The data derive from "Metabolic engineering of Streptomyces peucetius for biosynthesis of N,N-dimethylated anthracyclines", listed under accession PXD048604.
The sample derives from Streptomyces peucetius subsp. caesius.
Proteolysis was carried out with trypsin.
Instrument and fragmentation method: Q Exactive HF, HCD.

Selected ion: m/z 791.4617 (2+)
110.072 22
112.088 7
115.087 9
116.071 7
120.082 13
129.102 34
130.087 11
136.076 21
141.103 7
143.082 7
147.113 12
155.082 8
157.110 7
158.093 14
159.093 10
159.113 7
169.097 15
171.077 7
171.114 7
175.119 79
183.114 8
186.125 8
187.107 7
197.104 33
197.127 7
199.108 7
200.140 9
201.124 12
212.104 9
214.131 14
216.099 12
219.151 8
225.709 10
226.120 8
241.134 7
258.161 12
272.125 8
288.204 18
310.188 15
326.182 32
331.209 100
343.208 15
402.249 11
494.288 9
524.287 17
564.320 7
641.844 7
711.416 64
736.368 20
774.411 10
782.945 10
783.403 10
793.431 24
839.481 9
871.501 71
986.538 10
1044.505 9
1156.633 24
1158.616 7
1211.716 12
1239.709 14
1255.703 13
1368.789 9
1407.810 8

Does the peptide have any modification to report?
No modifications to list.

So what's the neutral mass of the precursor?
Subtract 1.00728 from the m/z and multiply the result by 2: 1580.909 Da.

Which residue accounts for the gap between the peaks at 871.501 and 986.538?
Peak-to-peak difference 115.037; matches aspartate (D), residue mass 115.027.

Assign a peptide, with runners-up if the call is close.
GRIVGLDGAVTSLPAR (very high, 99%)

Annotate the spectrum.
175.119: y1+ +R, 343.208: y3+ +PA, 871.501: y9+, 986.538: y10+ +D, 1156.633: y12+ +GL, 1255.703: y13+ +V, 1368.789: y14+ +I, 214.131: b2+ +GR, 711.416: b7+, 839.481: b9+ +GA, 1239.709: b13+, 1407.810: b15+ +PA, 157.110: y1-H2O+, 158.093: y1-NH3+, 326.182: y3-NH3+, 197.104: b2-NH3+, 310.188: b3-NH3+, 1211.716: a13+, 782.945: precursor-NH3++, 141.103: int(PA-CO), 169.097: int(PA), 171.114: int(GL), 183.114: int(VT-H2O), 201.124: int(VT), 112.088: Imm-R-NH3